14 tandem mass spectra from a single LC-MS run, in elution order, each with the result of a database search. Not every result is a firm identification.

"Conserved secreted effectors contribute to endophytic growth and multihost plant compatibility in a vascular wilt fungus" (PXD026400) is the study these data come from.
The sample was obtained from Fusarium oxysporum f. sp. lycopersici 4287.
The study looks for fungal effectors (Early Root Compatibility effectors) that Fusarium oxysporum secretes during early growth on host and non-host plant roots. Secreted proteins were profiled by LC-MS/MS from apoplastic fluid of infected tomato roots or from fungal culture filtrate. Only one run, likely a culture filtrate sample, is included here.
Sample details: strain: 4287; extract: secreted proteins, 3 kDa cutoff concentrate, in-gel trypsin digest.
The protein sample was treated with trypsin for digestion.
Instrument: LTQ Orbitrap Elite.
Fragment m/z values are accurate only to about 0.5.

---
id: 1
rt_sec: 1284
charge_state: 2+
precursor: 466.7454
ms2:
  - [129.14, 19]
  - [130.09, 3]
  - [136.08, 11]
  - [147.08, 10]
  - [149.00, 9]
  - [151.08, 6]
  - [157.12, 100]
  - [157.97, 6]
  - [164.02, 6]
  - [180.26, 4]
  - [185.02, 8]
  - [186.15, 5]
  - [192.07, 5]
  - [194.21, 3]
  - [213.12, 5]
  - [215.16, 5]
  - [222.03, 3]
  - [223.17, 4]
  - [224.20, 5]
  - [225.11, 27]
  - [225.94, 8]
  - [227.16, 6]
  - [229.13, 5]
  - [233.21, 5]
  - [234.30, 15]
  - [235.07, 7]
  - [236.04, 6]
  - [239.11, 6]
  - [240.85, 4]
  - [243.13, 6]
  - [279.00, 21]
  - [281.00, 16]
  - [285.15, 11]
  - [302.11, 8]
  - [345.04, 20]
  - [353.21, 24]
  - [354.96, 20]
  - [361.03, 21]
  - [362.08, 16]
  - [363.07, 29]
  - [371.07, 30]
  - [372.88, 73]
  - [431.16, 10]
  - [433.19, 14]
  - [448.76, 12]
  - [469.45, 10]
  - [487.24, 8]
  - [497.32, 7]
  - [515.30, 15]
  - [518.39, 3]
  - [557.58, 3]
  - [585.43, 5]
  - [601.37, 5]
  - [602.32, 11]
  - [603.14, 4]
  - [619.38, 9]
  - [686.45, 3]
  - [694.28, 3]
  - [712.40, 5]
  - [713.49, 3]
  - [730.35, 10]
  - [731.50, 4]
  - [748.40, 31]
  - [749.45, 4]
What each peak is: {"129.14": "y1-H2O", "147.08": "y1", "157.12": "a2", "185.02": "b2", "234.30": "y2", "353.21": "y3-H2O", "371.07": "y3", "431.16": "y7++", "518.39": "y4", "601.37": "y5-H2O", "602.32": "y5-NH3", "603.14": "y5-NH3 iso1", "619.38": "y5", "730.35": "y6-H2O", "731.50": "y6-H2O iso1", "748.40": "y6", "749.45": "y6 iso1"}
Best hit: AIETFHSK (0.99)
Stretches of unproven order: none

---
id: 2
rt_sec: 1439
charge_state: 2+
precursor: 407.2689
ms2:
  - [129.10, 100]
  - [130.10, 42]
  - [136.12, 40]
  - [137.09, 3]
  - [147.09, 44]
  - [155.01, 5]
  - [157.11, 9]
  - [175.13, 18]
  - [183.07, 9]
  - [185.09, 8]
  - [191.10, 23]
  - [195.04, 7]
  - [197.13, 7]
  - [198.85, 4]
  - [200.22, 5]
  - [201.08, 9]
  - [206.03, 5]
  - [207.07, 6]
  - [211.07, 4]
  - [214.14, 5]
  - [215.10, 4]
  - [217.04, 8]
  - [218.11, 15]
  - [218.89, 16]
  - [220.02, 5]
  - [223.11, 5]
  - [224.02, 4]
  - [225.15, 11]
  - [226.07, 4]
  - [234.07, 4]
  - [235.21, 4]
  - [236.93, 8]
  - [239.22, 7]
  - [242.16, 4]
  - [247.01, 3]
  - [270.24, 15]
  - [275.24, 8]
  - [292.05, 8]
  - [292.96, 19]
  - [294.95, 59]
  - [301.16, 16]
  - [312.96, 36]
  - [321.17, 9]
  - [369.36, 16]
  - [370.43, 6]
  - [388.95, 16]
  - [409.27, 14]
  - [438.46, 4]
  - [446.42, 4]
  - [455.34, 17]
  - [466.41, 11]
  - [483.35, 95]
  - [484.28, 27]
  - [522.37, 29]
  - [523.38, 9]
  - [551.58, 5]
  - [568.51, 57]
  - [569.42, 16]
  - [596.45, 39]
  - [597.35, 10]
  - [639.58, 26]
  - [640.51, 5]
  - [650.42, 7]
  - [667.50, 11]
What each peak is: {"129.10": "a1 or y1-H2O", "147.09": "y1", "200.22": "y2-H2O", "218.11": "y2", "270.24": "b2", "369.36": "b3", "370.43": "b3 iso1", "455.34": "a4", "466.41": "b4-NH3", "483.35": "b4", "484.28": "b4 iso1", "596.45": "b5", "597.35": "b5 iso1", "650.42": "b6-NH3", "667.50": "b6"}
Best hit: RLVNLAK (0.70)

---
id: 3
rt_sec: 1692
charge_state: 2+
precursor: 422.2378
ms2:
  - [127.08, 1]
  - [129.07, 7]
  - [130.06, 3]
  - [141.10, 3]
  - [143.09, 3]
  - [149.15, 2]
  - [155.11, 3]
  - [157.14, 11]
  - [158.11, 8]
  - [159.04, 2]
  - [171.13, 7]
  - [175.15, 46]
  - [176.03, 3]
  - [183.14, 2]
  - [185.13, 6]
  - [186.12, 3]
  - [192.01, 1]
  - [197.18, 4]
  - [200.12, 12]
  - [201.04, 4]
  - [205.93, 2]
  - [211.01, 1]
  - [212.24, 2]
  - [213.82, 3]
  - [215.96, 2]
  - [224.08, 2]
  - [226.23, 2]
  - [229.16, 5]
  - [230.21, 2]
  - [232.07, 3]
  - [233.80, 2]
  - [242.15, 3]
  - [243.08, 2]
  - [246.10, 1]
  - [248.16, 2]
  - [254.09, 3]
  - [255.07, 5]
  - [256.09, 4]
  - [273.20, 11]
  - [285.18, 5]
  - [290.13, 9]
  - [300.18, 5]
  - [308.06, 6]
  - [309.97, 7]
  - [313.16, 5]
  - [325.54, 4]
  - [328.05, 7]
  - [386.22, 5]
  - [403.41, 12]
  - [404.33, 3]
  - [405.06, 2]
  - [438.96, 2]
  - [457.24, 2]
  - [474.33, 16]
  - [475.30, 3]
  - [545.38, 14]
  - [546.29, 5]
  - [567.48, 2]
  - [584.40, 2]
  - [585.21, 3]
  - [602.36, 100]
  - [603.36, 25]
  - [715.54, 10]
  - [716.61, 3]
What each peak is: {"129.07": "b2", "157.14": "y1-H2O", "175.15": "y1", "242.15": "b3", "273.20": "y2-NH3 or y5++", "290.13": "y2", "386.22": "y3-NH3", "403.41": "y3", "404.33": "y3 iso1", "474.33": "y4", "475.30": "y4 iso1", "545.38": "y5", "546.29": "y5 iso1", "602.36": "y6", "603.36": "y6 iso1", "715.54": "y7", "716.61": "y7 iso1"}
Best hit: GAIGAAIDR (0.99)
Stretches of unproven order: G1-A2

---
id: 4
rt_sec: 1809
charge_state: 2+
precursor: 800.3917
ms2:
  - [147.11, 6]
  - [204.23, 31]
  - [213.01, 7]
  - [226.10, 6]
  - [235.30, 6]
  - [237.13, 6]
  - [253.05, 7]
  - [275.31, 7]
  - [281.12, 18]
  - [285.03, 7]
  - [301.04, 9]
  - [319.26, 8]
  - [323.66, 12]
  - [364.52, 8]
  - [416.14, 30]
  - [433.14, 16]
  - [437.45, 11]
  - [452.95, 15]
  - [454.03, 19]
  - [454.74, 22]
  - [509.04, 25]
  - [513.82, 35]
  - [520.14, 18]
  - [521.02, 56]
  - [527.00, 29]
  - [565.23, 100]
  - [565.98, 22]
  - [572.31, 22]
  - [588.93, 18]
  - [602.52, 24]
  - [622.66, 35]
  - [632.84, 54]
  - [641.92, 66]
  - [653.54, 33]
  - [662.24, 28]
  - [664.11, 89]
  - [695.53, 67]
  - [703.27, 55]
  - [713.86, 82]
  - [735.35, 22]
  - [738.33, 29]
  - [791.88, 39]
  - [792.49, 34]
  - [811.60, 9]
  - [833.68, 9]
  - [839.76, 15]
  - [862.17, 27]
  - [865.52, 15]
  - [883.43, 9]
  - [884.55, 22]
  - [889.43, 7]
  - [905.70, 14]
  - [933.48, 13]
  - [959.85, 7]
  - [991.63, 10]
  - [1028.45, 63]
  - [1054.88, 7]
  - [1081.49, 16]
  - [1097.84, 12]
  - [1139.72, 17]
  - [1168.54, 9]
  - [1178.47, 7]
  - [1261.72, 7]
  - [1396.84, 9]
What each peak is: {"147.11": "y1", "204.23": "y2", "253.05": "b2-NH3", "301.04": "y3-H2O", "319.26": "y3", "416.14": "y4-NH3", "433.14": "y4", "520.14": "y5", "664.11": "b6", "735.35": "b7", "865.52": "y8", "933.48": "b9", "1396.84": "b13"}
Best hit: LRGYSSAPTFSNDGK (0.98)
Stretches of unproven order: L1-S6, P8-T9

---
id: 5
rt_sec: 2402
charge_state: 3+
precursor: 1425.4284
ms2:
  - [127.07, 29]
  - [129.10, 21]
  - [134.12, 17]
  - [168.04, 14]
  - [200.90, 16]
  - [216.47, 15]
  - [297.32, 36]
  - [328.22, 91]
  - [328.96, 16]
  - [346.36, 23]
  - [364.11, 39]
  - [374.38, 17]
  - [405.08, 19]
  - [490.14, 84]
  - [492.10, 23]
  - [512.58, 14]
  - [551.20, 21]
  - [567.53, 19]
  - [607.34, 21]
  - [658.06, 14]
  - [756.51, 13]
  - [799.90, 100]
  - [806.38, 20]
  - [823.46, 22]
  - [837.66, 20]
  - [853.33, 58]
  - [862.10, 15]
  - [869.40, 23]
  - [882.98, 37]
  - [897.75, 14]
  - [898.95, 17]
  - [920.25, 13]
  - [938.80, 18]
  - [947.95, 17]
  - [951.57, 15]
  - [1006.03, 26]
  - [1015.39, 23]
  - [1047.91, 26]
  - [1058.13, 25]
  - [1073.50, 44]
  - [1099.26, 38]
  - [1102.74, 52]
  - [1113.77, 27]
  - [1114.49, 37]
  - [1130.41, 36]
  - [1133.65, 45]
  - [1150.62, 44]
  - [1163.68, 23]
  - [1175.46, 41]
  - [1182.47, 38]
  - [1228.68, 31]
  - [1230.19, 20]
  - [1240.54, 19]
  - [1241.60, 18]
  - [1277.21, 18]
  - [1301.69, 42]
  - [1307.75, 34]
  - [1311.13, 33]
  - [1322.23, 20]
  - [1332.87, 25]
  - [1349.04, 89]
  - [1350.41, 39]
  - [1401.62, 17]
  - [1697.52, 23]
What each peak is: none made
Best hit: no confident match

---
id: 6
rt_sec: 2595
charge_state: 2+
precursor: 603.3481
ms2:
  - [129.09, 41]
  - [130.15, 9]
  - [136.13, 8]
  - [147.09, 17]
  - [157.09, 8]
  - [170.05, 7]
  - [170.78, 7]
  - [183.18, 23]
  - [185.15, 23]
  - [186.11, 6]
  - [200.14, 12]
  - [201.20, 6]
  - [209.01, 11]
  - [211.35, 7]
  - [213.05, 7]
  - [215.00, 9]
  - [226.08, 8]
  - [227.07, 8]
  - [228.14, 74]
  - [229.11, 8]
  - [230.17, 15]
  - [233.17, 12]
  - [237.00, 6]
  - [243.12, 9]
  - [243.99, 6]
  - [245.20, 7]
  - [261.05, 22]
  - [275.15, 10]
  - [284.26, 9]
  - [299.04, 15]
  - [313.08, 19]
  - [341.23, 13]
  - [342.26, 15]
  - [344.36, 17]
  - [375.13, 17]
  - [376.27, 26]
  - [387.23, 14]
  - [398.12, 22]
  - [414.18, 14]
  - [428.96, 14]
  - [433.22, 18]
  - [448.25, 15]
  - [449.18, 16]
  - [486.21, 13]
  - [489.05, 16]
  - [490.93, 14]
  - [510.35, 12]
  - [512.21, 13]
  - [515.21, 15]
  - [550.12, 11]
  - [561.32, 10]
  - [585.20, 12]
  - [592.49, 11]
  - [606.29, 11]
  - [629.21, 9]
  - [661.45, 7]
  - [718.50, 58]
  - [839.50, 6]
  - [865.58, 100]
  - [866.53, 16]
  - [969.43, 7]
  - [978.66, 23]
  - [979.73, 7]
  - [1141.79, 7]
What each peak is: {"129.09": "b2", "147.09": "y1", "200.14": "a3", "228.14": "b3", "275.15": "y2", "341.23": "b4", "376.27": "y3", "433.22": "y8++", "661.45": "y6", "718.50": "y7", "865.58": "y8", "866.53": "y8 iso1", "978.66": "y9", "979.73": "y9 iso1"}
Best hit: GAVIFGGLDTKK (0.99)
Stretches of unproven order: G1-A2, G7-D9

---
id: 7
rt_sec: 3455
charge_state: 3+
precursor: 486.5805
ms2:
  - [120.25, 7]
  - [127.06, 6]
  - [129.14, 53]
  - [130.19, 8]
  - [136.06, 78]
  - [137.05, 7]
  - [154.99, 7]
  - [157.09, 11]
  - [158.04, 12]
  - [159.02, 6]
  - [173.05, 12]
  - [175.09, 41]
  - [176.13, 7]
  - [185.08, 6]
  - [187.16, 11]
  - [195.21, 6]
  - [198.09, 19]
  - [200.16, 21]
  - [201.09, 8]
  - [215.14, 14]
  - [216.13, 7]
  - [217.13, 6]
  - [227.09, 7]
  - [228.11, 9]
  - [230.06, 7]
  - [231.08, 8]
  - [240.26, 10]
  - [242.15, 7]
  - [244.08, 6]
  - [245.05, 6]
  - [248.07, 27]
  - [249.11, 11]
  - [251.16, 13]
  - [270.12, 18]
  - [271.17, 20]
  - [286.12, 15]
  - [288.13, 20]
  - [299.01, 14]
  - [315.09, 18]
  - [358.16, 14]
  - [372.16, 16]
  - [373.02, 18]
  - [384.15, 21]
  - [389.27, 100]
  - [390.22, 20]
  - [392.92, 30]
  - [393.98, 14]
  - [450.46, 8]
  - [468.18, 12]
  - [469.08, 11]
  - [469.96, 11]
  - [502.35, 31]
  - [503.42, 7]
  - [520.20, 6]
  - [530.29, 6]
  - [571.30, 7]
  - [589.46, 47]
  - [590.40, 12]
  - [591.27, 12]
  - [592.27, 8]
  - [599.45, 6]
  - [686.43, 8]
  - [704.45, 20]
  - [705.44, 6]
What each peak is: {"136.06": "imm Y", "157.09": "y1-H2O", "175.09": "y1", "195.21": "y3++", "200.16": "b2", "271.17": "y2-NH3", "288.13": "y2", "389.27": "y3", "390.22": "y3 iso1", "502.35": "y4", "503.42": "y4 iso1", "589.46": "y5", "590.40": "y5 iso1", "591.27": "b5", "686.43": "y6-H2O", "704.45": "y6", "705.44": "y6 iso1"}
Best hit: AKEFDYDSLTLR (0.99)
Stretches of unproven order: A1-K2, E3-D5

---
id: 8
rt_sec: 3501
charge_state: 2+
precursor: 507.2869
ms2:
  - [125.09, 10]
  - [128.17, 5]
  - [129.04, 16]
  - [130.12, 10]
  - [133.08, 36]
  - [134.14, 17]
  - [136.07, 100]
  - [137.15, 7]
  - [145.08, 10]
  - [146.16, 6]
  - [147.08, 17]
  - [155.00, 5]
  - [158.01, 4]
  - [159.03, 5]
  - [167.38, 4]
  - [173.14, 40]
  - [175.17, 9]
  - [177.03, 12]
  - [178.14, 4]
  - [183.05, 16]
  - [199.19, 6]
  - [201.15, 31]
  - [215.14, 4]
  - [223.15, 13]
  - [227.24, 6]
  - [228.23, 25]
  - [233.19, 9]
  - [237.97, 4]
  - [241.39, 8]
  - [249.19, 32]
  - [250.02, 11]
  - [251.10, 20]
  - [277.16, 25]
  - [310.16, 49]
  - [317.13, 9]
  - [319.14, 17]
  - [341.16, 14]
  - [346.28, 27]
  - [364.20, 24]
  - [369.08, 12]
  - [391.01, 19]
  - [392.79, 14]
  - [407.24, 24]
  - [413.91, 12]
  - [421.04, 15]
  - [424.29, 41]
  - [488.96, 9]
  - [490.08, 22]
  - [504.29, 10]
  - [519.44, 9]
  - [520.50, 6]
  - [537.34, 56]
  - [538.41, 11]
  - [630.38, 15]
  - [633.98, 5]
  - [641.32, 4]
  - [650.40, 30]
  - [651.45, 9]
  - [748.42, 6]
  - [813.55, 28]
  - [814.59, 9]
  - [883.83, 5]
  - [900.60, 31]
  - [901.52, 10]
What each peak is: {"129.04": "y1-H2O", "136.07": "imm Y", "147.08": "y1", "173.14": "a2", "183.05": "b2-H2O", "201.15": "b2", "310.16": "y2", "346.28": "b3-H2O", "364.20": "b3", "407.24": "y3-NH3 or y6++", "424.29": "y3", "537.34": "y4", "538.41": "y4 iso1", "650.40": "y5", "651.45": "y5 iso1", "813.55": "y6", "814.59": "y6 iso1", "900.60": "y7", "901.52": "y7 iso1"}
Best hit: LSYILNYK (0.99)
Stretches of unproven order: none

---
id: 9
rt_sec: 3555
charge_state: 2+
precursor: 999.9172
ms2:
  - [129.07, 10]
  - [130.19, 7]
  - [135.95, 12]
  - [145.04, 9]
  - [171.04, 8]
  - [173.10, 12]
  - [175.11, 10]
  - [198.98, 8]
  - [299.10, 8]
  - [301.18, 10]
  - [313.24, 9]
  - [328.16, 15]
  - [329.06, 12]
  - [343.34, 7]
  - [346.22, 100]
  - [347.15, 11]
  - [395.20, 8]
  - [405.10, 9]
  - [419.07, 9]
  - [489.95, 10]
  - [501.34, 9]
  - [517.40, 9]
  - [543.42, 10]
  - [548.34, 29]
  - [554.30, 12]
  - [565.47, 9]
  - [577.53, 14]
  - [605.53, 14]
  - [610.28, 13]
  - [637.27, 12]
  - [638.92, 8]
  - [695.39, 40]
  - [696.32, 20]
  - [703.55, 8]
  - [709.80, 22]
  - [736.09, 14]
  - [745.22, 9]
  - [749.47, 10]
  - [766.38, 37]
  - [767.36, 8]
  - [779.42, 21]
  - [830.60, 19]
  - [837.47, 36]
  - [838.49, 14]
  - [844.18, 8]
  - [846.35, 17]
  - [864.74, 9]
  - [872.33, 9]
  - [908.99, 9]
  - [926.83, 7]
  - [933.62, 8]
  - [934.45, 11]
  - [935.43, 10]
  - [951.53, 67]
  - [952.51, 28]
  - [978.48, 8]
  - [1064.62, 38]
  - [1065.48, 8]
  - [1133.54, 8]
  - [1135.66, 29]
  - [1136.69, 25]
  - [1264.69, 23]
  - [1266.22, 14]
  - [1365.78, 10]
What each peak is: {"173.10": "b2", "175.11": "y1", "299.10": "b4-H2O", "346.22": "y3", "501.34": "b6-H2O", "548.34": "y5", "695.39": "y6", "696.32": "y6 iso1", "749.47": "y7-NH3", "766.38": "y7", "767.36": "y7 iso1", "837.47": "y8", "838.49": "y8 iso1", "846.35": "b9-H2O", "933.62": "y9-H2O", "934.45": "y9-NH3", "935.43": "b10", "951.53": "y9", "952.51": "y9 iso1", "1064.62": "y10", "1065.48": "y10 iso1", "1135.66": "y11", "1136.69": "y11 iso1", "1264.69": "y12", "1365.78": "y13"}
Best hit: GDGSSDDTEAINAAFSDGNR (0.99)
Stretches of unproven order: G1-D2, G3-D7, S16-D17, G18-N19

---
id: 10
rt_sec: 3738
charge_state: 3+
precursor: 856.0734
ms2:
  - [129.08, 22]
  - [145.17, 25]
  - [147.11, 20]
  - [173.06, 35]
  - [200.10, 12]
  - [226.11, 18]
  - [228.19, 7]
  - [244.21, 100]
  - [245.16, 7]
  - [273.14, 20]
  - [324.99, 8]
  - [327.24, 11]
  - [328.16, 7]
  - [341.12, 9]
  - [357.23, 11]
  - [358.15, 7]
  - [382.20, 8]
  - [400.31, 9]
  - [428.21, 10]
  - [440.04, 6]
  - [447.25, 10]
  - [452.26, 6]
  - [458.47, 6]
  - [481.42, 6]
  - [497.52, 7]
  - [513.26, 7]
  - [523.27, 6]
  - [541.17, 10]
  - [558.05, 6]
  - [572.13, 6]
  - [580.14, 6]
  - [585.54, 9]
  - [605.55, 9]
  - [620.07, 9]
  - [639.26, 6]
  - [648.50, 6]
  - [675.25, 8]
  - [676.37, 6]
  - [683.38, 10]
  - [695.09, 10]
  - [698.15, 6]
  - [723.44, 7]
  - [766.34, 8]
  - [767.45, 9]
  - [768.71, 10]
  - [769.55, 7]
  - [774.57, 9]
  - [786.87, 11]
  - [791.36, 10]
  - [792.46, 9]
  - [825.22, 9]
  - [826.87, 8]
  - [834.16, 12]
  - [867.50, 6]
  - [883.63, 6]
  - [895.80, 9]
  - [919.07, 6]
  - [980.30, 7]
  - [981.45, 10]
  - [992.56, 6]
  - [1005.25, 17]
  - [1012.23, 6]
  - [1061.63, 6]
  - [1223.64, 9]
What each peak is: {"129.08": "y1-H2O", "145.17": "a2", "147.11": "y1", "173.06": "b2", "226.11": "y2-H2O", "244.21": "y2", "357.23": "y3", "428.21": "b5-NH3", "541.17": "b6-NH3", "826.87": "y14++", "919.07": "y16++", "981.45": "b19++", "1005.25": "y18++", "1061.63": "y19++", "1223.64": "y10"}
Best hit: TATGNLGDNADAQNPDKYDFTIPK (0.99)
Stretches of unproven order: T1-A2, T3-N5, G7-D8, N9-A10, D11-N14, P15-D19, F20-T21

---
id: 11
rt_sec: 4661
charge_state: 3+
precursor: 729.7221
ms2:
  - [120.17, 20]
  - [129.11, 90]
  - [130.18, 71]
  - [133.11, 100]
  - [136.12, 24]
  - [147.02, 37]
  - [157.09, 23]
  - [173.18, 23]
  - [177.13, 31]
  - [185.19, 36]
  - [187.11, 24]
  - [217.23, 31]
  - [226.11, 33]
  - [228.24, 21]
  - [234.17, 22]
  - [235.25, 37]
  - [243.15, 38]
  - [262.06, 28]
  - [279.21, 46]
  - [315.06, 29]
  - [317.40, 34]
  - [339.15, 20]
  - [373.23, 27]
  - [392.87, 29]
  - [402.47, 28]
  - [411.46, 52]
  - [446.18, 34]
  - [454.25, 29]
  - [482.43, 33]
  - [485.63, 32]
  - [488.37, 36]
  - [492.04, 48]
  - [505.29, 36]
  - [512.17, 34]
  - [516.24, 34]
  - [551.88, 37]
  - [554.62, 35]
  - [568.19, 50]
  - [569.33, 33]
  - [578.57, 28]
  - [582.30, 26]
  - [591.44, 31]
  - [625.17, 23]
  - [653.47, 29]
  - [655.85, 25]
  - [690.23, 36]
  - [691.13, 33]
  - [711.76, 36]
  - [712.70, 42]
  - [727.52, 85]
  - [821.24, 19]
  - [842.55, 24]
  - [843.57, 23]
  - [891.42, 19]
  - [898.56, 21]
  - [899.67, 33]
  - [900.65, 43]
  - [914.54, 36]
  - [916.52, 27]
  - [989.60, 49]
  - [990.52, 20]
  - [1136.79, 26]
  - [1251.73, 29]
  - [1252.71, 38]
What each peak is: none made
Best hit: unassigned

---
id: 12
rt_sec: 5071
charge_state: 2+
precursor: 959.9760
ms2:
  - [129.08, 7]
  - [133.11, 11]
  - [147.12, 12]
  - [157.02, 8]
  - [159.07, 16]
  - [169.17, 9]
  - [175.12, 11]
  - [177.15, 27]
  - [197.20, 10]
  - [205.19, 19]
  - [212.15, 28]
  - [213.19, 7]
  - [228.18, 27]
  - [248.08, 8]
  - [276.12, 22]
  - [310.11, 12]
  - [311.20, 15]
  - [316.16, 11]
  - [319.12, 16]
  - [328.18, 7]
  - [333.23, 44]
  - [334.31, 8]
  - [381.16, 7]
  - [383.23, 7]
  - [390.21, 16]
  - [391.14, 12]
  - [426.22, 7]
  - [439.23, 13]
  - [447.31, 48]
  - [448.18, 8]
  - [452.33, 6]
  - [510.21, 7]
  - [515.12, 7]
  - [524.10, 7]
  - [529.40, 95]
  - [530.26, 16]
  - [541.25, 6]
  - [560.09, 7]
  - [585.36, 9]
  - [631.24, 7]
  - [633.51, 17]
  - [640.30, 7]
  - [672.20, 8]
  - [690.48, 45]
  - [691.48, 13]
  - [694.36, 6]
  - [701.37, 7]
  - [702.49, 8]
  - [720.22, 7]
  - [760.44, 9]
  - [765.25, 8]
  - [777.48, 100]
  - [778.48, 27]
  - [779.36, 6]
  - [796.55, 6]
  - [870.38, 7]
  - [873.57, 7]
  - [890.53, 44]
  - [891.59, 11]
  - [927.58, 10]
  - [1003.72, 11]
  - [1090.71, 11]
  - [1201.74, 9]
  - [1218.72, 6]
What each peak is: {"129.08": "y1-H2O", "147.12": "y1", "159.07": "imm W", "177.15": "a2", "205.19": "b2", "248.08": "a3", "276.12": "b3", "316.16": "y2-NH3", "333.23": "y2", "529.40": "y4", "530.26": "y4 iso1", "585.36": "b6-NH3", "701.37": "b7", "765.25": "y13++", "796.55": "y7-NH3", "927.58": "y8", "1090.71": "y9", "1218.72": "y10"}
Best hit: GFADPNVQYNNGIPVWK (0.99)
Stretches of unproven order: G1-F2, P5-V7, N10-I13, P14-V15

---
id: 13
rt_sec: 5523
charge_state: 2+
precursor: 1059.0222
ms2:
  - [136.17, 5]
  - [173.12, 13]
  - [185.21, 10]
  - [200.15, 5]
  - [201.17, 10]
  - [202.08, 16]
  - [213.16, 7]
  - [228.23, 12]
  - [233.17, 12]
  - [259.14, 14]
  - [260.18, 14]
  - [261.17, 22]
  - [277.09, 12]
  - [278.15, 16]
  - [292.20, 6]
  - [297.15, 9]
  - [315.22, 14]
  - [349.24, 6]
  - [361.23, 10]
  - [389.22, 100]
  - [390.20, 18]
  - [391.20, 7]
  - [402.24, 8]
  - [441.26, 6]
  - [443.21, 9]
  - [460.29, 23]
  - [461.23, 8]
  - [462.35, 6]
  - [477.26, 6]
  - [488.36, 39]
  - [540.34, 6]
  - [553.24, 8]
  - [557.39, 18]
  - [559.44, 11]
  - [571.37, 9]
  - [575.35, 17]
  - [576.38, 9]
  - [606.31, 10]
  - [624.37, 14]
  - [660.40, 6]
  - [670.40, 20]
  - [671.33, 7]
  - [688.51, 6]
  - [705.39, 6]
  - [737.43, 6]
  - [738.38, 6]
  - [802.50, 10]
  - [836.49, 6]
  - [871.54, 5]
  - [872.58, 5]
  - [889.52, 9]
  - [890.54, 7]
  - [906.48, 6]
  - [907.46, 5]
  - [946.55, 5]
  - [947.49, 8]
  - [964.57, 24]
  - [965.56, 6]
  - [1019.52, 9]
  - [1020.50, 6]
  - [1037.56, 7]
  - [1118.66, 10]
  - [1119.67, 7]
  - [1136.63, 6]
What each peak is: none made
Best hit: no peptide assigned

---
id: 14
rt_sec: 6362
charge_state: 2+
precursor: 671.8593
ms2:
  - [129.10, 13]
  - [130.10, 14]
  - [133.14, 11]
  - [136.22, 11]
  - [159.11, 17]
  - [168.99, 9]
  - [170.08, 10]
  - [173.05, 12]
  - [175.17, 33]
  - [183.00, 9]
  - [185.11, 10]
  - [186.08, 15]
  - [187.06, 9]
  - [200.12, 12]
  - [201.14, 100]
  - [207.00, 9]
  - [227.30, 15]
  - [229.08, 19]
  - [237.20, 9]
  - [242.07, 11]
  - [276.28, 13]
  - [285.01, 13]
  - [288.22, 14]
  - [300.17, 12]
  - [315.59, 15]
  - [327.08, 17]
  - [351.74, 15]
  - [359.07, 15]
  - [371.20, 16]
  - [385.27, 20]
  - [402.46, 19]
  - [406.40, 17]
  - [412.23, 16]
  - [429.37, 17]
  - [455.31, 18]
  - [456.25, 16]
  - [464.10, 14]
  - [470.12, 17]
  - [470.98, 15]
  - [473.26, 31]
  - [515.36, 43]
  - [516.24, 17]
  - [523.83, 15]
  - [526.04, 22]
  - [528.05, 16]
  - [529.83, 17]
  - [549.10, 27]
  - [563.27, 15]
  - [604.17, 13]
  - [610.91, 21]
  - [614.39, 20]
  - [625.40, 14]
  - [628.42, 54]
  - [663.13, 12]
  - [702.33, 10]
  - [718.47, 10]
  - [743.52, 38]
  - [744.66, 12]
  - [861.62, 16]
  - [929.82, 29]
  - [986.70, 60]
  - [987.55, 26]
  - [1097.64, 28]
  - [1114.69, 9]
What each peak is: {"159.11": "imm W", "175.17": "y1", "201.14": "a2", "229.08": "b2", "288.22": "y2", "385.27": "y3-NH3", "402.46": "y3", "515.36": "y4", "516.24": "y4 iso1", "614.39": "y10++", "628.42": "y5", "663.13": "precursor-H2O++", "743.52": "y6", "744.66": "y6 iso1", "986.70": "y8", "987.55": "y8 iso1", "1097.64": "y9-NH3", "1114.69": "y9"}
Best hit: DLQGWDLLNLR (0.99)
Stretches of unproven order: G4-W5